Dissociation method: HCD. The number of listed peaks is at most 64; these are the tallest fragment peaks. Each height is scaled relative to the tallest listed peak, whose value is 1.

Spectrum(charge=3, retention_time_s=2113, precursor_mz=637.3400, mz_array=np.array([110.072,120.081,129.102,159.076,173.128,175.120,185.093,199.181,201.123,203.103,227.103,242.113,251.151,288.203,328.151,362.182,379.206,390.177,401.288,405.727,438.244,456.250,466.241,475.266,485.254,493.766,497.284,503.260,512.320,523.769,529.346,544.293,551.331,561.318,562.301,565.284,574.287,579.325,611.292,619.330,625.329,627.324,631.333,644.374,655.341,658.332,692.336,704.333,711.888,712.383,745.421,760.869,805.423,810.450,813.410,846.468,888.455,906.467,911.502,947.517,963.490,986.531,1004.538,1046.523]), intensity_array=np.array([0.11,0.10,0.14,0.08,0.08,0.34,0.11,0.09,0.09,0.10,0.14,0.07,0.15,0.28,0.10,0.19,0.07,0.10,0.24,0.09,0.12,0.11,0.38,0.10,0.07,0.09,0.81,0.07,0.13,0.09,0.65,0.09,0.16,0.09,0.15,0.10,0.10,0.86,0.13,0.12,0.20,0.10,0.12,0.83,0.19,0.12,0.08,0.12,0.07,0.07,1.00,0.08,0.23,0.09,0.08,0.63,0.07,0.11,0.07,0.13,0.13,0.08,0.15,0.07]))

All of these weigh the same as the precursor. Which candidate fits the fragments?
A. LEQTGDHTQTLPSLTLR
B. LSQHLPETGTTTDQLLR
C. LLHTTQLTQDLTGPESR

B, which is LSQHLPETGTTTDQLLR. Matched b and y ions by option: 2 for A, 15 for B and 2 for C.

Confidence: very high
Peak labels: imm(H) 110.07, internal TG 159.08, a2 173.13, y1 175.12, internal TT-18 185.09, b2 201.12, internal TT 203.10, internal PE 227.10, internal HL 251.15, y2 288.20, internal PET 328.15, internal QHL 379.21, y3 401.29, a4 438.24, b4 466.24, y9-18^2 493.77, y4-17 512.32, b10-18^2 523.77, y4 529.35, y10-18^2 544.29, a5 551.33, b5-18 561.32, b5-17 562.30, b11-18^2 574.29, b5 579.33, precursor-18^3 631.33, y5 644.37, y6 745.42, b7 805.42, y7 846.47, b8-18 888.46, b8 906.47, y8 947.52, b9 963.49, y9-18 986.53, y9 1004.54, b10-18 1046.52